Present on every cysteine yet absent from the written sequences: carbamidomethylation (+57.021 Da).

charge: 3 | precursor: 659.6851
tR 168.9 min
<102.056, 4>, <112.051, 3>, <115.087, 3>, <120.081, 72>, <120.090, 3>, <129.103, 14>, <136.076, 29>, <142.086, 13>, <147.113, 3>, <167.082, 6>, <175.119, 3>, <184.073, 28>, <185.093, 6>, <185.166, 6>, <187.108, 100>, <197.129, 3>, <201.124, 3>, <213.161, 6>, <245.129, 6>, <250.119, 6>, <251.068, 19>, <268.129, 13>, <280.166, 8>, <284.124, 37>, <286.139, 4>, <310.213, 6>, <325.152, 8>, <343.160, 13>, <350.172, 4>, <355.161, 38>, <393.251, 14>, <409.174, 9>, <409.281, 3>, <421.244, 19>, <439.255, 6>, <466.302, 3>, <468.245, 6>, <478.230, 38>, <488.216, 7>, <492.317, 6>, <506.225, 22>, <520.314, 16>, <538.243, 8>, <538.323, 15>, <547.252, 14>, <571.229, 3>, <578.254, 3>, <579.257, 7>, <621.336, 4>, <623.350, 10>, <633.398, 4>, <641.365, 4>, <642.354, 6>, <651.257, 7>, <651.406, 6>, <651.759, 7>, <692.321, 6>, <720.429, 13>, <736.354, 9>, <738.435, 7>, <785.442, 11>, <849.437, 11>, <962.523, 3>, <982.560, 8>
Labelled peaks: 187.108 is y2, 350.172 is y3, 692.321 is y7, 439.255 is b4, 538.323 is b5, 651.406 is b6, 738.435 is b7, 982.560 is b9, 421.244 is b4-H2O, 520.314 is b5-H2O, 633.398 is b6-H2O, 720.429 is b7-H2O, 102.056 is a1, 268.129 is internal PST-H2O, 286.139 is internal PST, 310.213 is internal PVL, 343.160 is internal PSTG, 409.174 is internal STGY, 409.281 is internal PVLV, 506.225 is internal PSTGY, 120.081 is imm. F, 136.076 is imm. Y
Sequence: EPVLVISPFFGVPSTGYPA
Confidence in the match: highly likely
Modified residues: none
Calculated mass: 1976.0295 Da
Error: +2.0 ppm
Intensity explained: 48%
Protein: Lipoyl-binding domain-containing protein (D9Q98_002297, A0A9D4Z047)
Location: 236-254
Taxon: Chlorella vulgaris
Observed mass: 1976.033 Da
Residues the ladder does not order: E1-L4, P8-F9, F10-V12, P13-G16, P18-A19

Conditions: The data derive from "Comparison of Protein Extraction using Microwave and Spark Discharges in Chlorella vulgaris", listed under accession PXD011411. The sample was taken from Chlorella vulgaris. Experimental condition: material: whole cells; treatment: spark discharge; extract: pellet; time: directly processed. Proteins were cut into peptides with trypsin. The mass spectrometer used was Q Exactive, with HCD as the fragmentation method.